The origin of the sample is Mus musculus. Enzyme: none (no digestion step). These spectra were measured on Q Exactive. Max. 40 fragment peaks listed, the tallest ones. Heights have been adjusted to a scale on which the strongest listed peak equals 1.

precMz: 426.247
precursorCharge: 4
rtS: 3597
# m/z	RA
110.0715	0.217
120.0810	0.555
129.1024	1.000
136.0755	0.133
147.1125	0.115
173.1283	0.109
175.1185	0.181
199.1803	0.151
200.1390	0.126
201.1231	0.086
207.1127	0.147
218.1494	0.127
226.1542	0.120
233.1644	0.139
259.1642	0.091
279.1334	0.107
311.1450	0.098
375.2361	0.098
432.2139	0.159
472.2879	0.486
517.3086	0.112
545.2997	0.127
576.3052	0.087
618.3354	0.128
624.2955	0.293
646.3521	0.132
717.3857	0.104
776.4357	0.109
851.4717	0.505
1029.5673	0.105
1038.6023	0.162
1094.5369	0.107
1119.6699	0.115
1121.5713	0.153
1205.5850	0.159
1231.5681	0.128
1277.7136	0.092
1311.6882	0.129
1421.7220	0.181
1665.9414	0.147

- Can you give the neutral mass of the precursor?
  Take the m/z, subtract 1.00728, multiply what remains by 4, and you get 1700.959 Da.

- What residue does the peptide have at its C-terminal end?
  R = arginine.

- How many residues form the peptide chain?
  The peptide has 16 residues.

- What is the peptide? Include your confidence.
  RTSSIKSPKASSPSLR
Certainty: high

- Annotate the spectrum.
  * 175.1185 = y1
* 375.2361 = y3
* 472.2879 = y4
* 646.3521 = y6
* 717.3857 = y7
* 1029.5673 = y10
* 432.2139 = b4
* 545.2997 = b5
* 1038.6023 = b10-H2O
* 517.3086 = a5